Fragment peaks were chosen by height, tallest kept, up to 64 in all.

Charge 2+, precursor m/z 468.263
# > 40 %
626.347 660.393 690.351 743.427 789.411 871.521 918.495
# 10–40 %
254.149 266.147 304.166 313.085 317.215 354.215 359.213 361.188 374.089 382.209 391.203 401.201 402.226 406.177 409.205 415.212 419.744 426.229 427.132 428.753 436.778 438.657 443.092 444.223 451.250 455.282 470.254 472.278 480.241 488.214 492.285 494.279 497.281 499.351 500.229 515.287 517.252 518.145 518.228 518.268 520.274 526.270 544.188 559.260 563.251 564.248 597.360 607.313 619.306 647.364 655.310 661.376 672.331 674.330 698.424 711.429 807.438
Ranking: {"KM[Oxidation]IETAVK": "firm, 99%"}
Formula: C40H74N10O13S; Matched intensity: 34%; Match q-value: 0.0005; Precursor neutral mass: 934.511 Da
Peak annotations: {"317.215": "y3", "401.201": "ETAV internal", "518.268": "b4", "619.306": "b5", "626.347": "b6-CH4SO", "660.393": "y6", "672.331": "b6-H2O", "690.351": "b6", "743.427": "y7-CH4SO", "789.411": "b7", "807.438": "y7"}

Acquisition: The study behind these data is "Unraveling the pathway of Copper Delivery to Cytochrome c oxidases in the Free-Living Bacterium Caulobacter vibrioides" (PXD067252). Organism: Caulobacter vibrioides NA1000. Recorded for this sample: strain: NA1000; material: whole cells. The protein sample was treated with trypsin for digestion. Acquisition was done on timsTOF Pro.